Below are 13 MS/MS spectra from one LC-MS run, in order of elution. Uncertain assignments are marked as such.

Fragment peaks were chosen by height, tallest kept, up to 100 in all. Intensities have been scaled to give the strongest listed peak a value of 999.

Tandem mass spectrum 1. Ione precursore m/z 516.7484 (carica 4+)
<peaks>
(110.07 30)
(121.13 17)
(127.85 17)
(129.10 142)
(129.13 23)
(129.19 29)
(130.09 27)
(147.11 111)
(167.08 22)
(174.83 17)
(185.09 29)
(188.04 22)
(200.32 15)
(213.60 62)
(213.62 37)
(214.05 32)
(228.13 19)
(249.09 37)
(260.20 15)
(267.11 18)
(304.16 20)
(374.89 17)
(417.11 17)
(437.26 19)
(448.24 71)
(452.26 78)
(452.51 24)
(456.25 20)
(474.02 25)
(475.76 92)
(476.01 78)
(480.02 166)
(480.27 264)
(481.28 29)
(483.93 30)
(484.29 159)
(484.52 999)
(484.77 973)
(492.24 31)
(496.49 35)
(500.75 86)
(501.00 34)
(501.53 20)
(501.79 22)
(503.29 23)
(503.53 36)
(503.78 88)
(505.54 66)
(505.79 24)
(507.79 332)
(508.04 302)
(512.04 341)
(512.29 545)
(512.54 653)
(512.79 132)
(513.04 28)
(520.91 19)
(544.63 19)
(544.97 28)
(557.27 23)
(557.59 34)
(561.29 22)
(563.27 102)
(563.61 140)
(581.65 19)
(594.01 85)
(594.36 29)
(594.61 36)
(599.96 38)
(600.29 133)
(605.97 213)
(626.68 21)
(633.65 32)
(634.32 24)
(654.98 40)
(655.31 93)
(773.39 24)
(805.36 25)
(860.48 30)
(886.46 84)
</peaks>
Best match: no confident match

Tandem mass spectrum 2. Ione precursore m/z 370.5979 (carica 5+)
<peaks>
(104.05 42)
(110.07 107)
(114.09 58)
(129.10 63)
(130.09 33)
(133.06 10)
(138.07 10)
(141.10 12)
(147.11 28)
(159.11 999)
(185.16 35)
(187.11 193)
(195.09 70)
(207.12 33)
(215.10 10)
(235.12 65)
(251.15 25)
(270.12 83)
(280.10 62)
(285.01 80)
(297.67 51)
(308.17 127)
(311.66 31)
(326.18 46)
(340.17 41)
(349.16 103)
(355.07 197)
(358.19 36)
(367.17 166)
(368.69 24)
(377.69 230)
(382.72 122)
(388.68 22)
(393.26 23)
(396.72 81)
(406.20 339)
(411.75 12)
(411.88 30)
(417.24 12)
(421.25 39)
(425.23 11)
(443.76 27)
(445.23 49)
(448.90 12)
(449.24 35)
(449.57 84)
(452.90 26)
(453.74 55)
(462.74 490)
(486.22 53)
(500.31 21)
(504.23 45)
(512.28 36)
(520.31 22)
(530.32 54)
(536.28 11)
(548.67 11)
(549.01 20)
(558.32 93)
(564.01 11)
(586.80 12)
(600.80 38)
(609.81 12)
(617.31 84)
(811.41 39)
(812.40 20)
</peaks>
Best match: not identified

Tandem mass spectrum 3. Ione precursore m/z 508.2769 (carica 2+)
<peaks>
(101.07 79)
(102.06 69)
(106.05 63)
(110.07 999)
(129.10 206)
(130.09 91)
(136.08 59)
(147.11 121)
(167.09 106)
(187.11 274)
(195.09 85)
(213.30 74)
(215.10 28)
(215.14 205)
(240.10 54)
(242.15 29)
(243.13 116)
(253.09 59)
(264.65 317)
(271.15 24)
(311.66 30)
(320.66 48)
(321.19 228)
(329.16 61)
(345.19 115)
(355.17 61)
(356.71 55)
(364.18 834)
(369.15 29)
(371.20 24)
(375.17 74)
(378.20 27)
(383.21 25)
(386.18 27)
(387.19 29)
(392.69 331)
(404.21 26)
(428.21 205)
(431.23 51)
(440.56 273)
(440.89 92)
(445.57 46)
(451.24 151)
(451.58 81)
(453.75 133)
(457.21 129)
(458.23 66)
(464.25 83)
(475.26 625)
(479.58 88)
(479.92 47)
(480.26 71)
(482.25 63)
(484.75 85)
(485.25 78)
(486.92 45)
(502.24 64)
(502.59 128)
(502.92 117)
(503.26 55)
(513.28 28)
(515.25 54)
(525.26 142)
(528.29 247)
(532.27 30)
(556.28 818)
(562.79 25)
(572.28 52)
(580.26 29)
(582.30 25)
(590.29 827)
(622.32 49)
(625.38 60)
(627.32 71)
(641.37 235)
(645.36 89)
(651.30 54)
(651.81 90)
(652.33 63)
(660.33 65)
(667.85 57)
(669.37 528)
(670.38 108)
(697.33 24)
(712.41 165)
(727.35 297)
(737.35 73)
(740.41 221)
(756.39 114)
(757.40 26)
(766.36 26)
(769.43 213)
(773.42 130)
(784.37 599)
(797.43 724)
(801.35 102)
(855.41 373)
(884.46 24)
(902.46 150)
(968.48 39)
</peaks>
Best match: not identified

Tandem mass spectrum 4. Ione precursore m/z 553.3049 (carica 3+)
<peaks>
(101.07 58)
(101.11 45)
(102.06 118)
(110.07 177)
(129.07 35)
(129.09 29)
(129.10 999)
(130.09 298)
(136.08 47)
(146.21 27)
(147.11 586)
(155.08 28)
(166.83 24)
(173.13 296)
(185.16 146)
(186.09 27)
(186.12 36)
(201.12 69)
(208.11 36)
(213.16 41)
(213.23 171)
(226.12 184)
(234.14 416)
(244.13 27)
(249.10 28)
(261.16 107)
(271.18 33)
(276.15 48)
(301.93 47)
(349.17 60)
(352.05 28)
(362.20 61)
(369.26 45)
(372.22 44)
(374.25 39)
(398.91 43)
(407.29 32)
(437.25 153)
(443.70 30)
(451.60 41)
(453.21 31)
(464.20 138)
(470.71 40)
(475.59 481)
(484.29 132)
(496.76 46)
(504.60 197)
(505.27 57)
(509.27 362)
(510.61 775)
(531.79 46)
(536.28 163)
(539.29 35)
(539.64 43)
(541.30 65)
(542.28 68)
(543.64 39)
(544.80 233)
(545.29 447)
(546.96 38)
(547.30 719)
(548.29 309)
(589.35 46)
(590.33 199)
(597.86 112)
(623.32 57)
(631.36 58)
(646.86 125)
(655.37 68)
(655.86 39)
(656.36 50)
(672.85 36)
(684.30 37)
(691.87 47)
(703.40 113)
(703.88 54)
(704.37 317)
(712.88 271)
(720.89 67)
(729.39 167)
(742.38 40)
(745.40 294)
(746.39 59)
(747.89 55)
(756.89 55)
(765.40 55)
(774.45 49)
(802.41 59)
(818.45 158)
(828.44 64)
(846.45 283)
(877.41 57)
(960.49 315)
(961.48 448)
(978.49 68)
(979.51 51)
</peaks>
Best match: SILLSRRPRDDDSK - moderate
Ions assigned:
147.11 y(1)
234.14 y(2)
349.17 y(3)
464.20 y(4)
672.85 y(11)^2
729.39 y(12)^2
201.12 b(2)
597.86 b(10)^2
655.37 b(11)^2
712.88 b(12)^2
129.10 y(1)-H2O
130.09 y(1)-NH3
720.89 y(12)-NH3^2
589.35 b(10)-NH3^2
646.86 b(11)-NH3^2
703.88 b(12)-H2O^2
704.37 b(12)-NH3^2
747.89 b(13)-NH3^2
173.13 a(2)
547.30 precursor-H2O^3
101.11 imm. K

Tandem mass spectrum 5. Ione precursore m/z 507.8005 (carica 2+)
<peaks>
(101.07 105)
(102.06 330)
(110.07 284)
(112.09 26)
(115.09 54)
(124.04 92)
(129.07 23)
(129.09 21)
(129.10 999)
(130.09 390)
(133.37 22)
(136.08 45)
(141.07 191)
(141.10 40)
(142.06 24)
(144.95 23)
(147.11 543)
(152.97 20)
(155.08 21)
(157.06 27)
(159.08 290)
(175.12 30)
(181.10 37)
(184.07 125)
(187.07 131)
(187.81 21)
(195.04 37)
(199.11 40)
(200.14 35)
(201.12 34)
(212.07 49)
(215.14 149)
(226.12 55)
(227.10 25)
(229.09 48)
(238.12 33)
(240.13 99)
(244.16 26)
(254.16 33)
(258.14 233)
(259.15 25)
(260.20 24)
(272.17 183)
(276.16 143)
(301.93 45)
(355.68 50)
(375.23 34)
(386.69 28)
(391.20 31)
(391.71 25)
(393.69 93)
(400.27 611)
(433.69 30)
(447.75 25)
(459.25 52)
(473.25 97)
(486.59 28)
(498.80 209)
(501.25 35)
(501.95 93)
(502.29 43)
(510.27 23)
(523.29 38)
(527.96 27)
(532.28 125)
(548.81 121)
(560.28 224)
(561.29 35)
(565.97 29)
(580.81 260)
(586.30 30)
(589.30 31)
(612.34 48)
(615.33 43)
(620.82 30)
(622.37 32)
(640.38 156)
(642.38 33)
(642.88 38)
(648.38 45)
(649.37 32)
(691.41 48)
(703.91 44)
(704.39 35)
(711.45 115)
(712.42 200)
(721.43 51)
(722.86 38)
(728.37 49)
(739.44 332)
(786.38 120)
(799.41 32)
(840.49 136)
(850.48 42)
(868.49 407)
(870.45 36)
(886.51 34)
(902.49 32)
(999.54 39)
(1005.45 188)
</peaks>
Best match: unidentified

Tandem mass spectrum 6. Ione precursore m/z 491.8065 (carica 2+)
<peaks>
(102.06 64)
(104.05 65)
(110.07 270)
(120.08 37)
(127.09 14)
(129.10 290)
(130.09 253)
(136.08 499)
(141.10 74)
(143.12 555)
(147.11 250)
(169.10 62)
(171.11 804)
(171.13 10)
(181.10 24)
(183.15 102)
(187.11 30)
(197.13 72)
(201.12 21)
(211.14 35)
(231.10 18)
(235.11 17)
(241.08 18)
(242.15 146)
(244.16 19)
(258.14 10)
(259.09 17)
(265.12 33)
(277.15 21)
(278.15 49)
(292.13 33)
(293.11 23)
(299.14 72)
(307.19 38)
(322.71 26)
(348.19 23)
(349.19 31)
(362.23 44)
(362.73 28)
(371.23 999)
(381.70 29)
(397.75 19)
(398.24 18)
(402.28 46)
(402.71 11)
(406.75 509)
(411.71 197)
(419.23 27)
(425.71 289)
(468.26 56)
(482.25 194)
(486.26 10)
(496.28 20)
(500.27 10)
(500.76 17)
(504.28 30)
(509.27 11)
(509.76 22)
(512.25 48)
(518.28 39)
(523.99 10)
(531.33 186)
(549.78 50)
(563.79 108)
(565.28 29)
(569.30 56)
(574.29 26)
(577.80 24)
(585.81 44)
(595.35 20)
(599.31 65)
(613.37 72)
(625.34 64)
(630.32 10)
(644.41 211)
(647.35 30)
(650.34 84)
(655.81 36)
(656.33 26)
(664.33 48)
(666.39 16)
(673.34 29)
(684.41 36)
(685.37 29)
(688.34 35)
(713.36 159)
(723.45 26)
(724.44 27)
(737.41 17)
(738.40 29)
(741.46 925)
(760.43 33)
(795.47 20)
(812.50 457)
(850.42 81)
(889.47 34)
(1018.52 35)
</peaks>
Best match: none found
Several fragments fit a peptide of similar m/z: VTRPDSGHLYAMK [z=3] - y(1) 147.11, b(2) 201.12, y(2) 278.15, y(3) 349.19, y(4) 512.25, b(5) 569.30, y(5) 625.34, b(7) 713.36, b(8) 850.42

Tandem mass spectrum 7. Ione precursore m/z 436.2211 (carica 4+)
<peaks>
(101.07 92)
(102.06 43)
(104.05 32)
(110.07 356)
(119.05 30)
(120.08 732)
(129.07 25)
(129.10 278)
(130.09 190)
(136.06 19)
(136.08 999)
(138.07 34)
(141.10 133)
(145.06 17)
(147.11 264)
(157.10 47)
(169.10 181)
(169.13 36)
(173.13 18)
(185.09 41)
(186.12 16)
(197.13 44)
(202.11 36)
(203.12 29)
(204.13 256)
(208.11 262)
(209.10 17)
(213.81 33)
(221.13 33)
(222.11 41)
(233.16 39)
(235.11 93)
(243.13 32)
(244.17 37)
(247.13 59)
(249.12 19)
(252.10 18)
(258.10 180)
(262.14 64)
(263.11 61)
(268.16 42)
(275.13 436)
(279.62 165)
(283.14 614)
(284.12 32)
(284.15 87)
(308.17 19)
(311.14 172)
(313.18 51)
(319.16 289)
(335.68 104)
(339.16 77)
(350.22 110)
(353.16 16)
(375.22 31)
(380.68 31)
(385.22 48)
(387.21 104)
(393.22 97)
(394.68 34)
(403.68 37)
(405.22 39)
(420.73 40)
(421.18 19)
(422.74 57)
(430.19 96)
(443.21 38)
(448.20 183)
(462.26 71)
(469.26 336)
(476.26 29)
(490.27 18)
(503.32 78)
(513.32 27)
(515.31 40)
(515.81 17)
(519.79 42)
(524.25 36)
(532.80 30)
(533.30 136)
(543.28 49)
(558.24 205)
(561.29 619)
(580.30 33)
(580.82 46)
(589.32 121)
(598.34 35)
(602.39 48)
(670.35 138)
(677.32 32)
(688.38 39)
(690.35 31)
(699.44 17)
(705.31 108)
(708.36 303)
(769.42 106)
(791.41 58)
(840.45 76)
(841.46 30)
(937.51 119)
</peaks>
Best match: no reliable match

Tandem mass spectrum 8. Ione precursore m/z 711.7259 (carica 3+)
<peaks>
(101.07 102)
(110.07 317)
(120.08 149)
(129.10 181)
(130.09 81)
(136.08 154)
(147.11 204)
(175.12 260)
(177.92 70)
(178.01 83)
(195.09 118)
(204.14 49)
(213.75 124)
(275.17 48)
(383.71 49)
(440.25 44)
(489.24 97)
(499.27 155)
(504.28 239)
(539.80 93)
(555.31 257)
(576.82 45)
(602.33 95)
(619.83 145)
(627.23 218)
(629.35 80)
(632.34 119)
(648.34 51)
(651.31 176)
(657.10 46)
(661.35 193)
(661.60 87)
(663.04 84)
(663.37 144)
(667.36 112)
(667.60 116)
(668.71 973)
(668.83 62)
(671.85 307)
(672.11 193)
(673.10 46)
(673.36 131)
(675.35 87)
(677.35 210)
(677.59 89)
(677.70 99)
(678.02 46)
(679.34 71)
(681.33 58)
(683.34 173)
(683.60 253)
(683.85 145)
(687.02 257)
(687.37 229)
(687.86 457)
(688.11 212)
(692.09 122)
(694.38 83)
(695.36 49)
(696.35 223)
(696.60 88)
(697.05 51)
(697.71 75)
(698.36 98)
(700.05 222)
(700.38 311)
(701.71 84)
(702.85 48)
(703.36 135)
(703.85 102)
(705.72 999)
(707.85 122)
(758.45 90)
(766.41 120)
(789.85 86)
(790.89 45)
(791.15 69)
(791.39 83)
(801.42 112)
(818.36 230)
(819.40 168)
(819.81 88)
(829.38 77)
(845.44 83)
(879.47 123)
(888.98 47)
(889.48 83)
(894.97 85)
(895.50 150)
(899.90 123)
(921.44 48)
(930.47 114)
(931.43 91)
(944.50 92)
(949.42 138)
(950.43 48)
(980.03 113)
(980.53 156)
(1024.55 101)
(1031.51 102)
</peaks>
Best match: EPLGATIRRDEHSGAVVVAR - strong
Ions assigned:
175.12 y(1)
758.45 y(8)
895.50 y(9)
1024.55 y(10)
648.34 y(12)^2
668.71 y(19)^3
555.31 b(10)^2
619.83 b(11)^2
845.44 b(16)^2
894.97 b(17)^2
944.50 b(18)^2
980.03 b(19)^2
504.28 y(10)-NH3^2
888.98 y(17)-NH3^2
679.34 b(12)-H2O^2
705.72 precursor-H2O^3
110.07 imm. H
889.48 y(17)-NH3^2 iso1
980.53 b(19)^2 iso1

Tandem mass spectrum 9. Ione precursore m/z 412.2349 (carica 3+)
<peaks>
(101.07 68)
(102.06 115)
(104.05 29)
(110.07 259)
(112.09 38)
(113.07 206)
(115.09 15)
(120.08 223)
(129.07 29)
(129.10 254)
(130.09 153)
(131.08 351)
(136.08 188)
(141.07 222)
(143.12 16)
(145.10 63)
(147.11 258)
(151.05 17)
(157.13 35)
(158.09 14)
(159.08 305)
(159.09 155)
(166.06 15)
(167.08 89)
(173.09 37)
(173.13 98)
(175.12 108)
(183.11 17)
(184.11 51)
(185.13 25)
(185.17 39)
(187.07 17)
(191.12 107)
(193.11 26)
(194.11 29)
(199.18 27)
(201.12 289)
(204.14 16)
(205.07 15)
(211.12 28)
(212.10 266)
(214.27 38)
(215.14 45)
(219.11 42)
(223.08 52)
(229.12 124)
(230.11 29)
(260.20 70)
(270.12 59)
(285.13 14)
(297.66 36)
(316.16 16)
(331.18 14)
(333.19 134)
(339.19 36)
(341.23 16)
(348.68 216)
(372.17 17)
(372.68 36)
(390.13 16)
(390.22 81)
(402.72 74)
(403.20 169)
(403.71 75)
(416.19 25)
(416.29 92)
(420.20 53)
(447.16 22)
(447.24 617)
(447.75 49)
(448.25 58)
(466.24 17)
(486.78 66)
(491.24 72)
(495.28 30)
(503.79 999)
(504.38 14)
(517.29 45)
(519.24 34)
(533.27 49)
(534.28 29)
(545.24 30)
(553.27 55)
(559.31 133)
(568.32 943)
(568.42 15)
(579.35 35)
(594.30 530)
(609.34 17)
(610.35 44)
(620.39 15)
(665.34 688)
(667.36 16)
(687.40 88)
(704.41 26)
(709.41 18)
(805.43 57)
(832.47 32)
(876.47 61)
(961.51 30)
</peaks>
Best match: not identified
Several fragments fit a peptide of similar m/z: GTAFGGWK [z=2] - y(1) 147.11, b(2) 159.08, b(3) 230.11, y(2) 333.19, y(3) 390.22, y(4) 447.24, y(5) 594.30, y(6) 665.34

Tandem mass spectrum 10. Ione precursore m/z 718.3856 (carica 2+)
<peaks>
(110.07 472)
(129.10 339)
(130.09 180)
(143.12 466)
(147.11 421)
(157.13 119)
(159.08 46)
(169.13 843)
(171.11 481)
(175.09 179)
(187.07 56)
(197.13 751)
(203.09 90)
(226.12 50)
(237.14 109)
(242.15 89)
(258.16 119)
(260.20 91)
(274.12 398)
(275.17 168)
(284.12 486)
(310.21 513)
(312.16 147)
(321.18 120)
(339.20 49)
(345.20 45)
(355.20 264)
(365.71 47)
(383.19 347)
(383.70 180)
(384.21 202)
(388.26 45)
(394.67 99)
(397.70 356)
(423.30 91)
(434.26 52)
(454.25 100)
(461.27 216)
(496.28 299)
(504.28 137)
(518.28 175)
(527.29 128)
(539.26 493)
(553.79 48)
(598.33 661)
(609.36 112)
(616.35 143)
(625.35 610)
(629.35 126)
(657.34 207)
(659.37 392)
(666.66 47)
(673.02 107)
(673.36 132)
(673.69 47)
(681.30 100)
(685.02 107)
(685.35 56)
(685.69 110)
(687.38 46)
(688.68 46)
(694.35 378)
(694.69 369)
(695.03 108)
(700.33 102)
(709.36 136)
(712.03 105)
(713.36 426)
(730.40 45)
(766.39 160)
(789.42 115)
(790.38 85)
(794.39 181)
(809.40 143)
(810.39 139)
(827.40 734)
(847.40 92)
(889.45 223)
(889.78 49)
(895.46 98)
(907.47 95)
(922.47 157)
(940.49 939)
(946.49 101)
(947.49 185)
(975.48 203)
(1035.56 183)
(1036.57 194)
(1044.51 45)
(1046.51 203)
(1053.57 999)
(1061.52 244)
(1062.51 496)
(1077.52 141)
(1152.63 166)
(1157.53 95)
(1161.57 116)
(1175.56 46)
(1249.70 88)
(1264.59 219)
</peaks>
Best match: ADPVLLNNHSNLK picked at isotope +1 - strong
Ions assigned:
147.11 y(1)
260.20 y(2)
461.27 y(4)
598.33 y(5)
187.07 b(2)
284.12 b(3)
383.19 b(4)
496.28 b(5)
609.36 b(6)
129.10 y(1)-H2O
130.09 y(1)-NH3
809.40 y(7)-NH3
922.47 y(8)-NH3
1035.56 y(9)-NH3
616.35 y(11)-NH3^2
1044.51 b(10)-NH3
159.08 a(2)
355.20 a(4)
310.21 internal PVL
312.16 internal DPV
423.30 internal PVLL
110.07 imm. H
1036.57 y(9)-NH3 iso1

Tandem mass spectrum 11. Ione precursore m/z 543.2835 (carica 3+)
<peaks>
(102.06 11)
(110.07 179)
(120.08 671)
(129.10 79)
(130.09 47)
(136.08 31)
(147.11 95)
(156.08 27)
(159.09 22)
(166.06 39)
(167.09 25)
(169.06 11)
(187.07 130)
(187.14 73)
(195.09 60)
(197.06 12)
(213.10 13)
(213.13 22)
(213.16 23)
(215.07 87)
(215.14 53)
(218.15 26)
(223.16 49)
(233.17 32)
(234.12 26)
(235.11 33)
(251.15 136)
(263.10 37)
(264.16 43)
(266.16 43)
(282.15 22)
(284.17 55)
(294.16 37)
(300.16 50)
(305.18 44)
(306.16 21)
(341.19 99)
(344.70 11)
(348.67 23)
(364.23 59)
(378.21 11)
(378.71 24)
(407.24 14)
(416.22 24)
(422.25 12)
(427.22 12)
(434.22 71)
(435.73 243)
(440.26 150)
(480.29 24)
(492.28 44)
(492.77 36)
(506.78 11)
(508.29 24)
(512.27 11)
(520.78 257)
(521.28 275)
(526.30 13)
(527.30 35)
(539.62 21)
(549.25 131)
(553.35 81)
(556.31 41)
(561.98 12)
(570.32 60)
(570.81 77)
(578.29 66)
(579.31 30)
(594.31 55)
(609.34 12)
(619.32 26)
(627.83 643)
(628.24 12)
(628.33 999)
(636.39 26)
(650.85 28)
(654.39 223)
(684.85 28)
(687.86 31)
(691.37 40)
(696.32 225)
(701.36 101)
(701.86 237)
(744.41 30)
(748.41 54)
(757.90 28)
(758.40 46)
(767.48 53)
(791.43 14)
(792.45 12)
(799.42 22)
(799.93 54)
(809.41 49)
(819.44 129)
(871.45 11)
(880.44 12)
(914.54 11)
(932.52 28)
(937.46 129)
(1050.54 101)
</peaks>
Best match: not identified
Several fragments fit a peptide of similar m/z: RRVDVEDLGVDFLTIVGHK [z=4] - y(1) 147.11, y(2) 284.17, y(3) 341.19, y(4) 440.26, b(4) 527.30, y(5) 553.35, y(6) 654.39, y(8) 914.54

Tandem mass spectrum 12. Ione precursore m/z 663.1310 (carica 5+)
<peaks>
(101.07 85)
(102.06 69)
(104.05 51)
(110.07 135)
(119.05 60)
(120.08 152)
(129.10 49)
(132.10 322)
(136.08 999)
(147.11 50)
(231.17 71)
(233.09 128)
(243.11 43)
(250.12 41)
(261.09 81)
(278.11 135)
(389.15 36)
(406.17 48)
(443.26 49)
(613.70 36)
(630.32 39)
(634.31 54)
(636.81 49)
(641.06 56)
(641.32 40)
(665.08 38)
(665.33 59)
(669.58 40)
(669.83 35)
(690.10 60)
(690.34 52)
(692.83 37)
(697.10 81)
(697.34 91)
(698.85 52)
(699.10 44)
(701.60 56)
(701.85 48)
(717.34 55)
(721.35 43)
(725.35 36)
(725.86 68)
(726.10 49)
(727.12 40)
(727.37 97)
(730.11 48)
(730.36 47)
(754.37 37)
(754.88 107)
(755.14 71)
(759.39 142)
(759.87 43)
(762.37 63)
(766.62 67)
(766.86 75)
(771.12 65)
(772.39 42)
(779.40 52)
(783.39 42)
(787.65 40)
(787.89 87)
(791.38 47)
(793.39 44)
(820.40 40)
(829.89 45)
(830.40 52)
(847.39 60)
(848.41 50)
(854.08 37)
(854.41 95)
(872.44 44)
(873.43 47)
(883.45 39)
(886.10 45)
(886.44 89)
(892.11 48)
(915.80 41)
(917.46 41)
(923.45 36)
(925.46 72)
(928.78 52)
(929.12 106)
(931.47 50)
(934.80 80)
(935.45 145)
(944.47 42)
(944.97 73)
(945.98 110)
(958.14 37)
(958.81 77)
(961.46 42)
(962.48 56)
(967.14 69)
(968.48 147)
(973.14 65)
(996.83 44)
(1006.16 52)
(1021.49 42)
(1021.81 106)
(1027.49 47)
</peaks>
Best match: no reliable match

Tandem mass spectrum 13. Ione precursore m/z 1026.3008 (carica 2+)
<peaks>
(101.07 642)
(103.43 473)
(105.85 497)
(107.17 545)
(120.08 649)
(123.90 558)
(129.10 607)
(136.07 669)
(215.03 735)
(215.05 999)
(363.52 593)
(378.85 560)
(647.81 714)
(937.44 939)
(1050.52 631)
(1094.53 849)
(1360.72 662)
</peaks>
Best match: no peptide assigned

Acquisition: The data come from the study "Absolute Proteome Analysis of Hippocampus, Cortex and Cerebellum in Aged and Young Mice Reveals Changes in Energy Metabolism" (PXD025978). The sample is from Mus musculus. Experimental condition: strain: C57BL/10J; extract: SDS lysate, MED FASP LysC and trypsin digest. Digestion was done with trypsin. Precursors were fragmented using HCD; instrument: Q Exactive HF.